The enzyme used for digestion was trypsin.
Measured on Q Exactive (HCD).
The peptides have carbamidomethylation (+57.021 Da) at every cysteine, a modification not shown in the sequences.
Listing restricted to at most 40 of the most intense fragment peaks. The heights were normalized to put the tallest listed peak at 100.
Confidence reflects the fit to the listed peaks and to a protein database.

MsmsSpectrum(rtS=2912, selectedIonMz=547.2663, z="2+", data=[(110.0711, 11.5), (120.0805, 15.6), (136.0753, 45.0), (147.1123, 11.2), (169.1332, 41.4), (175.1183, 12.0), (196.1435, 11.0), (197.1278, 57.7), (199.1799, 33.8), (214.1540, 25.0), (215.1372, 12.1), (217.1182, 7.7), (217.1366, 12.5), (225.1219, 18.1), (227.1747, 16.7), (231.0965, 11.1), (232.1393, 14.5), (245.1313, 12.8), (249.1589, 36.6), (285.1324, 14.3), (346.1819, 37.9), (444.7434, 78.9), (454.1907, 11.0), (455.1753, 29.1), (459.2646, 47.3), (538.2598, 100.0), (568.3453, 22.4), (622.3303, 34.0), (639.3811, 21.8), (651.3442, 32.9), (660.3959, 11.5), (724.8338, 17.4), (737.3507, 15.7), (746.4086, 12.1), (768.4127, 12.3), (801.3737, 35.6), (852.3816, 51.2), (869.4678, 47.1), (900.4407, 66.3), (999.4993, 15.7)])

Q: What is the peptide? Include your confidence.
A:
#1 QLDDYLNGR, probability 99%

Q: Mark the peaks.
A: y1 = 175.12 | y2 = 232.14 | y3 = 346.18 | y4 = 459.26 | y5 = 622.33 | y6 = 737.35 | y7 = 852.38 | b2-17 = 225.12 | b4-18 = 454.19 | b4-17 = 455.18 | a2 = 214.15 | precursor-18^2 = 538.26 | imm. Y = 136.08